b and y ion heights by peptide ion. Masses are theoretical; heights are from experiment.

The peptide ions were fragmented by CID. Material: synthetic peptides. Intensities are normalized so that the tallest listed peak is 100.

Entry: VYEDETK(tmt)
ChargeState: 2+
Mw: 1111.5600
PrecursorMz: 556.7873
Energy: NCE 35
data:
- [1013.499, 2, "y6"]
- [850.436, 88, "y5"]
- [737.299, 26, "b6"]
- [721.393, 77, "y4"]
- [636.251, 39, "b5"]
- [606.366, 31, "y3"]
- [507.209, 48, "b4"]
- [477.323, 100, "y2"]
- [425.721, 14, "y5²⁺"]
- [392.182, 21, "b3"]
- [376.276, 80, "y1"]
- [361.200, 7, "y4²⁺"]
- [263.139, 34, "b2"]

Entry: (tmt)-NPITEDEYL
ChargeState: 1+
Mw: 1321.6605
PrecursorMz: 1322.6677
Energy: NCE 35
data:
- [1191.573, 100, "b8"]
- [1028.510, 90, "b7"]
- [979.462, 21, "y8"]
- [899.467, 98, "b6"]
- [882.409, 3, "y7"]
- [784.440, 26, "b5"]
- [769.325, 1, "y6"]
- [655.398, 14, "b4"]
- [554.350, 20, "b3"]
- [441.266, 5, "b2"]

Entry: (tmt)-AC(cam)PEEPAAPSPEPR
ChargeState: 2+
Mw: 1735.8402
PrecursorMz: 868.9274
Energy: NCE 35
data:
- [1562.736, 3, "b13"]
- [1465.683, 41, "b12"]
- [1436.647, 23, "y13"]
- [1276.617, 70, "y12"]
- [1239.588, 12, "b10"]
- [1179.564, 4, "y11"]
- [1152.556, 1, "b9"]
- [1055.503, 48, "b8"]
- [1050.521, 24, "y10"]
- [984.466, 20, "b7"]
- [921.479, 100, "y9"]
- [913.429, 3, "b6"]
- [824.426, 5, "y8"]
- [816.376, 78, "b5"]
- [753.389, 13, "y7"]
- [687.333, 30, "b4"]
- [682.352, 32, "y6"]
- [585.299, 2, "y5"]
- [558.291, 2, "b3"]
- [498.267, 6, "y4"]
- [461.238, 42, "b2"]
- [301.207, 15, "b1"]
- [272.172, 23, "y2"]

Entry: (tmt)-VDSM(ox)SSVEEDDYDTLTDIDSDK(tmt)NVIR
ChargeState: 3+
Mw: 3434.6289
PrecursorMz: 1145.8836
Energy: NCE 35
data:
- [1997.039, 2, "y15"]
- [1931.827, 1, "b15"]
- [1833.976, 2, "y14"]
- [1818.742, 2, "b14"]
- [1718.949, 24, "y13"]
- [1717.695, 14, "b13"]
- [1631.266, 19, "b25²⁺"]
- [1617.901, 4, "y12"]
- [1602.668, 4, "b12"]
- [1574.724, 4, "b24²⁺"]
- [1554.206, 8, "y25²⁺"]
- [1525.190, 3, "b23²⁺"]
- [1504.817, 11, "y11"]
- [1496.693, 39, "y24²⁺"]
- [1468.168, 5, "b22²⁺"]
- [1453.177, 8, "y23²⁺"]
- [1439.604, 25, "b11"]
- [1403.769, 6, "y10"]
- [1379.659, 8, "y22²⁺"]
- [1336.143, 9, "y21²⁺"]
- [1324.578, 20, "b10"]
- [1292.627, 7, "y20²⁺"]
- [1288.742, 7, "y9"]
- [1243.093, 10, "y19²⁺"]
- [1209.551, 4, "b9"]
- [1178.571, 10, "y18²⁺"]
- [1175.658, 9, "y8"]
- [1114.050, 52, "y17²⁺"]
- [1080.508, 10, "b8"]
- [1060.631, 14, "y7"]
- [1056.536, 45, "y16²⁺"]
- [999.023, 76, "y15²⁺"]
- [973.599, 4, "y6"]
- [951.465, 10, "b7"]
- [917.491, 8, "y14²⁺"]
- [858.572, 15, "y5"]
- [852.397, 7, "b6"]
- [809.454, 6, "y12²⁺"]
- [765.365, 3, "b5"]
- [752.912, 12, "y11²⁺"]
- [702.388, 10, "y10²⁺"]
- [678.333, 9, "b4"]
- [644.875, 88, "y9²⁺"]
- [588.333, 4, "y8²⁺"]
- [531.298, 100, "b3"]
- [501.314, 3, "y4"]
- [487.303, 3, "y6²⁺"]
- [444.266, 32, "b2"]
- [429.790, 77, "y5²⁺"]
- [387.271, 3, "y3"]
- [329.239, 1, "b1"]

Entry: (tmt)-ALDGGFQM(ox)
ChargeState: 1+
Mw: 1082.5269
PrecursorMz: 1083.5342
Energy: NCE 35
data:
- [918.488, 80, "b7"]
- [790.430, 36, "b6"]
- [783.334, 6, "y7"]
- [670.250, 1, "y6"]
- [643.361, 13, "b5"]
- [586.340, 7, "b4"]
- [555.223, 1, "y5"]
- [529.318, 100, "b3"]
- [414.291, 10, "b2"]

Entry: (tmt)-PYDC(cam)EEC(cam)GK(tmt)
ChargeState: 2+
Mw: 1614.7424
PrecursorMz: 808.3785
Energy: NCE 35
data:
- [1289.534, 4, "y8"]
- [1240.481, 4, "b8"]
- [1183.460, 4, "b7"]
- [1126.471, 12, "y7"]
- [1023.429, 15, "b6"]
- [1011.444, 94, "y6"]
- [894.386, 11, "b5"]
- [851.413, 7, "y5"]
- [765.344, 10, "b4"]
- [722.370, 15, "y4"]
- [645.271, 2, "y8²⁺"]
- [605.313, 100, "b3"]
- [593.328, 18, "y3"]
- [563.739, 1, "y7²⁺"]
- [490.286, 9, "b2"]
- [433.297, 8, "y2"]
- [376.276, 7, "y1"]

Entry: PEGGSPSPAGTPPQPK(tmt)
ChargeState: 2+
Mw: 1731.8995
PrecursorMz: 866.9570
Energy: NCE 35
data:
- [1305.736, 3, "y11"]
- [1260.585, 5, "b14"]
- [1121.652, 15, "y9"]
- [953.562, 9, "y7"]
- [938.421, 12, "b11"]
- [896.540, 6, "y6"]
- [837.374, 6, "b10"]
- [818.431, 5, "y15²⁺"]
- [795.493, 100, "y5"]
- [780.352, 4, "b9"]
- [753.909, 3, "y14²⁺"]
- [709.315, 2, "b8"]
- [698.440, 8, "y4"]
- [696.888, 3, "y12²⁺"]
- [653.372, 13, "y11²⁺"]
- [612.262, 5, "b7"]
- [601.387, 6, "y3"]
- [561.329, 3, "y9²⁺"]
- [525.230, 1, "b6"]
- [473.328, 34, "y2"]
- [428.178, 4, "b5"]
- [376.276, 4, "y1"]
- [284.124, 1, "b3"]

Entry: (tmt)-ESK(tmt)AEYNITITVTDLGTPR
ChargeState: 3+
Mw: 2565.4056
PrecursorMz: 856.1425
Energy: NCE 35
data:
- [1607.905, 2, "b10"]
- [1563.838, 7, "y14"]
- [1494.820, 2, "b9"]
- [1400.774, 6, "y13"]
- [1393.773, 6, "b8"]
- [1286.731, 10, "y12"]
- [1280.689, 4, "b7"]
- [1196.654, 10, "b18²⁺"]
- [1173.647, 53, "y11"]
- [1166.646, 4, "b6"]
- [1148.128, 12, "b17²⁺"]
- [1104.607, 11, "y18²⁺"]
- [1097.604, 8, "b16²⁺"]
- [1072.600, 28, "y10"]
- [1069.093, 10, "b15²⁺"]
- [1061.091, 4, "y17²⁺"]
- [1012.551, 100, "b14²⁺"]
- [1003.582, 26, "b5"]
- [959.516, 58, "y9"]
- [955.038, 13, "b13²⁺"]
- [904.514, 9, "b12²⁺"]
- [882.462, 2, "y16²⁺"]
- [874.540, 4, "b4"]
- [858.468, 2, "y8"]
- [804.456, 55, "b10²⁺"]
- [803.503, 11, "b3"]
- [782.422, 7, "y14²⁺"]
- [759.400, 28, "y7"]
- [747.914, 58, "b9²⁺"]
- [700.891, 1, "y13²⁺"]
- [697.390, 63, "b8²⁺"]
- [658.352, 9, "y6"]
- [640.848, 89, "b7²⁺"]
- [587.327, 1, "y11²⁺"]
- [583.827, 22, "b6²⁺"]
- [543.325, 85, "y5"]
- [502.295, 37, "b5²⁺"]
- [446.245, 2, "b2"]
- [437.774, 8, "b4²⁺"]
- [430.241, 4, "y4"]
- [402.255, 4, "b3²⁺"]
- [373.219, 3, "y3"]
- [359.213, 5, "b1"]
- [272.172, 3, "y2"]

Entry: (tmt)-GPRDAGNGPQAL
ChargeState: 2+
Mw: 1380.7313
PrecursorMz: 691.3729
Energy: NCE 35
data:
- [1179.607, 1, "b10"]
- [1095.554, 3, "y11"]
- [954.495, 9, "b8"]
- [897.474, 8, "b7"]
- [783.431, 3, "b6"]
- [727.373, 13, "y8"]
- [726.410, 3, "b5"]
- [656.336, 10, "y7"]
- [655.372, 37, "b4"]
- [625.826, 80, "b11²⁺"]
- [599.315, 2, "y6"]
- [590.307, 100, "b10²⁺"]
- [540.346, 2, "b3"]
- [526.278, 8, "b9²⁺"]
- [485.272, 2, "y5"]
- [477.751, 6, "b8²⁺"]
- [449.241, 3, "b7²⁺"]
- [428.250, 4, "y4"]
- [287.192, 2, "b1"]

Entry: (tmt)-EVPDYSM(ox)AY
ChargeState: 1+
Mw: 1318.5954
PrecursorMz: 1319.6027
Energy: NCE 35
data:
- [1138.529, 47, "b8"]
- [1067.492, 22, "b7"]
- [961.397, 16, "y8"]
- [920.456, 33, "b6"]
- [862.329, 41, "y7"]
- [833.424, 36, "b5"]
- [670.361, 100, "b4"]
- [555.334, 2, "b3"]
- [458.281, 38, "b2"]